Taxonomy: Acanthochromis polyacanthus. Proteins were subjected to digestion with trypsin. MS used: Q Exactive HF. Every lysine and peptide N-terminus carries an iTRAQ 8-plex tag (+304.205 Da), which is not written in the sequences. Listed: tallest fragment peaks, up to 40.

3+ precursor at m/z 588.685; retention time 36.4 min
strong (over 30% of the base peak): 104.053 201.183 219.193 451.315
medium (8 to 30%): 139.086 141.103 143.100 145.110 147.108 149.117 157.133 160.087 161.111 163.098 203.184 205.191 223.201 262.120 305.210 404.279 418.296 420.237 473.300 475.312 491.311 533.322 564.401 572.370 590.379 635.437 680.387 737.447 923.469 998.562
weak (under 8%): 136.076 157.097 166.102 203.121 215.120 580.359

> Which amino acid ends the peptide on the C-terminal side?
It is lysine (K).

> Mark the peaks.
451.315,y1
564.401,y2
635.437,y3
404.279,b1
491.311,b2
590.379,b3
737.447,b4
998.562,b7
473.300,b2-H2O
572.370,b3-H2O
262.120,FGG internal
104.053,imm M
305.210,tag ion

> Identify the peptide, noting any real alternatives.
VSVFFGGMAIK
Confidence: near certain

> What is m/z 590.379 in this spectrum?
You are looking at b3 at m/z 590.379, which corresponds to the first 3 residues (VSV), charge 1+.